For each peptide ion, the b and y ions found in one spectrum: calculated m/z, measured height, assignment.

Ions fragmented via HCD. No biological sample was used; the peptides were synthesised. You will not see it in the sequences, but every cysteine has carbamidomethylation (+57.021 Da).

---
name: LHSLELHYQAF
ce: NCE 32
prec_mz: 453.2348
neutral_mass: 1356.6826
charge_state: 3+
Mz: [166.086, 237.123, 251.150, 290.658, 338.182, 415.730, 451.266, 497.261, 561.291, 580.309, 596.809, 693.393, 830.452, 993.515]
y: [100, 10, 93, 1, 17, 61, 4, 27, 26, 28, 5, 23, 13, 4]
ann: ["y1", "y2", "b2", "b5 2+", "b3", "b7 2+", "b4", "b8 2+", "b9 2+", "b5", "b10 2+", "b6", "b7", "b8"]

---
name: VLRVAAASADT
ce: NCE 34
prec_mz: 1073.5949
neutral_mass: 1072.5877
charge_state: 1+
Mz: [213.160, 235.092, 369.261, 468.329, 539.366, 610.404, 681.441, 768.473, 839.510, 861.442, 954.537, 974.527]
y: [11, 2, 24, 5, 4, 5, 4, 4, 4, 2, 100, 1]
ann: ["b2", "y2", "b3", "b4", "b5", "b6", "b7", "b8", "b9", "y9", "b10", "y10"]

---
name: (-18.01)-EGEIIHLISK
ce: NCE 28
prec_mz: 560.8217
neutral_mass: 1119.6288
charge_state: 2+
Mz: [147.113, 169.061, 234.145, 298.103, 299.190, 347.229, 355.732, 411.187, 412.274, 460.313, 476.795, 487.769, 505.306, 524.271, 597.372, 661.330, 710.456, 774.414, 823.540, 887.499, 974.531]
y: [24, 2, 82, 14, 3, 32, 11, 50, 17, 36, 3, 1, 3, 10, 100, 42, 48, 42, 5, 44, 13]
ann: ["y1", "b2", "y2", "b3", "y5 2+", "y3", "y6 2+", "b4", "y7 2+", "y4", "y8 2+", "b9 2+", "y9 2+", "b5", "y5", "b6", "y6", "b7", "y7", "b8", "b9"]

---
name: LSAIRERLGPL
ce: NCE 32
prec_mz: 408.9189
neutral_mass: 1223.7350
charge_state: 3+
Mz: [201.123, 229.155, 286.176, 477.298, 498.801, 512.817, 547.327, 555.361, 556.333, 684.404]
y: [1, 8, 2, 2, 3, 21, 2, 2, 100, 4]
ann: ["b2", "y2", "y3", "y8 2+", "b9 2+", "y9 2+", "b10 2+", "y5", "y10 2+", "y6"]

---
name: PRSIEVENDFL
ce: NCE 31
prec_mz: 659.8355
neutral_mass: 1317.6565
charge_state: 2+
Mz: [132.102, 254.161, 279.170, 292.164, 341.698, 406.219, 454.277, 463.241, 520.754, 583.320, 682.388, 811.431, 925.474, 1040.501, 1187.569]
y: [7, 3, 17, 3, 4, 5, 6, 7, 34, 33, 30, 34, 12, 100, 7]
ann: ["y1", "b2", "y2", "b5 2+", "b6 2+", "b7 2+", "b4", "b8 2+", "b9 2+", "b5", "b6", "b7", "b8", "b9", "b10"]

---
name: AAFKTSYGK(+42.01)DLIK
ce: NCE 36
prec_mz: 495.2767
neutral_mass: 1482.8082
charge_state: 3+
Mz: [143.081, 147.113, 260.197, 290.150, 329.710, 358.221, 373.281, 418.245, 439.753, 483.269, 488.308, 519.293, 597.840, 606.325, 658.413, 671.374, 706.893, 715.435, 769.388, 826.409, 878.498, 965.530, 1066.578, 1111.542, 1194.673]
y: [63, 61, 36, 4, 1, 1, 28, 6, 2, 12, 49, 7, 26, 18, 24, 7, 3, 100, 3, 1, 36, 58, 97, 4, 6]
ann: ["b2", "y1", "y2", "b3", "y5 2+", "y6 2+", "y3", "b4", "y7 2+", "y8 2+", "y4", "b5", "y10 2+", "b6", "y5", "y11 2+", "y12 2+", "y6", "b7", "b8", "y7", "y8", "y9", "b10", "y10"]

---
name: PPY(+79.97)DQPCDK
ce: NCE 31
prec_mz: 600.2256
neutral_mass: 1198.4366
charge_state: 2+
Mz: [147.113, 195.113, 262.140, 422.170, 438.142, 519.223, 551.699, 553.169, 647.282, 681.228, 762.309, 778.281, 938.311, 1005.338, 1053.338, 1102.391]
y: [13, 1, 16, 5, 2, 22, 100, 31, 8, 38, 3, 2, 8, 6, 19, 20]
ann: ["y1", "b2", "y2", "y3", "b3", "y4", "y8 2+", "b4", "y5", "b5", "y6", "b6", "b7", "y7", "b8", "y8"]

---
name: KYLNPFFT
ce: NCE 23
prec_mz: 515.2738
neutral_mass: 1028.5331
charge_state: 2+
Mz: [120.066, 267.134, 308.676, 382.211, 511.255, 519.293, 616.345, 625.298, 763.414, 910.482]
y: [34, 38, 10, 25, 28, 30, 18, 8, 100, 63]
ann: ["y1", "y2", "b5 2+", "b6 2+", "y4", "b4", "b5", "y5", "b6", "b7"]